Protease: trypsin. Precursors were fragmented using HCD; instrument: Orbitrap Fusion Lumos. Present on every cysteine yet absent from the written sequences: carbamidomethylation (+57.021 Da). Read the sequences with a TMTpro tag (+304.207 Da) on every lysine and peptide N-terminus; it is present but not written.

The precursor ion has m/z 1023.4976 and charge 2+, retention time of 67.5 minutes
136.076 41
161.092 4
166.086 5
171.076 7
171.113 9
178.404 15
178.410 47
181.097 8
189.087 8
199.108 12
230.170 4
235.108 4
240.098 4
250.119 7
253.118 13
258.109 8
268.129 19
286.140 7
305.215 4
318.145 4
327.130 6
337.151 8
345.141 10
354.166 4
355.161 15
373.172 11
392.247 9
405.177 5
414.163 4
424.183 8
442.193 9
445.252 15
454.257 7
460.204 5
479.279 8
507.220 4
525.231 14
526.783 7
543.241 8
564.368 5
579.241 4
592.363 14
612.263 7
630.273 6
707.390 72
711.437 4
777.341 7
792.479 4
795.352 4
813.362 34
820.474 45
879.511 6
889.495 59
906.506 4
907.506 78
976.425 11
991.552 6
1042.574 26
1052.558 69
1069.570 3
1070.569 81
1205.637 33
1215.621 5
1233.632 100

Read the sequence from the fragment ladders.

The neutral mass is 2044.981 Da for the 2+ precursor at m/z 1023.4976.

From the C-terminus, the y series, with water plus one proton (19.018) as its origin:
y1 166.086: +147.068 = F
y2 253.118: +87.032 = S
y3 354.166: +101.048 = T
y? 813.362: +459.196 = a gap, left open
y? 976.425: +163.063 = Y
From the last y ion up to MH+: 1069.56 = a gap, left open

b ions, from the N-terminus, starting at a proton (1.007):
b1 392.247: +391.240 = S with the terminal +304.21
b2 479.279: +87.032 = S
b3 592.363: +113.084 = L/I
b4 707.390: +115.027 = D
b5 820.474: +113.084 = L/I
b6 907.506: +87.032 = S
b7 1070.569: +163.063 = Y
b8 1233.632: +163.063 = Y

Combined: SSLDLSYY[gap 459.196]TSF. These steps give only the mass of each gap. Read L as L or I.

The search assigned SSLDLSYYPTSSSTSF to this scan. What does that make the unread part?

- PTSSS: calculated 459.197, observed 459.196
Calculated mass 2044.980 Da; observed 2044.981 Da.

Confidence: 99%
Interpreted peaks: 166.086 (y1) | 253.118 (y2) | 354.166 (y3) | 813.362 (y8) | 976.425 (y9) | 392.247 (b1) | 479.279 (b2) | 592.363 (b3) | 707.390 (b4) | 820.474 (b5) | 907.506 (b6) | 1070.569 (b7) | 1233.632 (b8) | 235.108 (y2-H2O) | 795.352 (y8-H2O) | 889.495 (b6-H2O) | 1052.558 (b7-H2O) | 1215.621 (b8-H2O) | 564.368 (a3) | 792.479 (a5) | 879.511 (a6) | 1042.574 (a7) | 1205.637 (a8) | 161.092 (int. TS-CO) | 171.076 (int. TS-H2O) | 171.113 (int. PT-CO) | 181.097 (int. PT-H2O) | 189.087 (int. TS) | 199.108 (int. PT) | 268.129 (int. PTS-H2O) | 286.140 (int. PTS) | 373.172 (int. PTSS) | 414.163 (int. SYY) | 460.204 (int. PTSSS) | 525.231 (int. YYPT) | 136.076 (Imm-Y) | 305.215 (tag ion)